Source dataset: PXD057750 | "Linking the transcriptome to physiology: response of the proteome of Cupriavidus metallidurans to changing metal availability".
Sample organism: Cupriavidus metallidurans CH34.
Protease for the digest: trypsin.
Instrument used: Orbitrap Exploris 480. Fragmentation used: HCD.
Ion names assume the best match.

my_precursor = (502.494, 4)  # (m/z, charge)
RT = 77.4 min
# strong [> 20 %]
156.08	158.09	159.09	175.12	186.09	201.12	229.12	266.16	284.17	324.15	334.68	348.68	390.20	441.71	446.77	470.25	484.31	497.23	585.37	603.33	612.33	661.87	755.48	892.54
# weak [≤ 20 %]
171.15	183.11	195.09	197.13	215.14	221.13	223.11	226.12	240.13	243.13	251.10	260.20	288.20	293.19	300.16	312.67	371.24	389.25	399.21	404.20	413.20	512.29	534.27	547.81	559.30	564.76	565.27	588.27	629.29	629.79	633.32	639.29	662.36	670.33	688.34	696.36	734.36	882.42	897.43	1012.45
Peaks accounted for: y2 at 284.17; y3 at 470.25; y4 at 633.32; y5 at 734.36; y6 at 897.43; y7 at 1012.45; y10 2+ at 639.29; b2 at 229.12; y2-H2O at 266.16; a2 at 201.12; internal-ETFR at 534.27; immonium W at 159.09
Peptide call: VETFRPGHADYTYWHK - 99%
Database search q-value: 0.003
Observed mass: 2005.947 Da
Order not shown by the fragments: V1-E2, T3-P6, G7-A9, H15-K16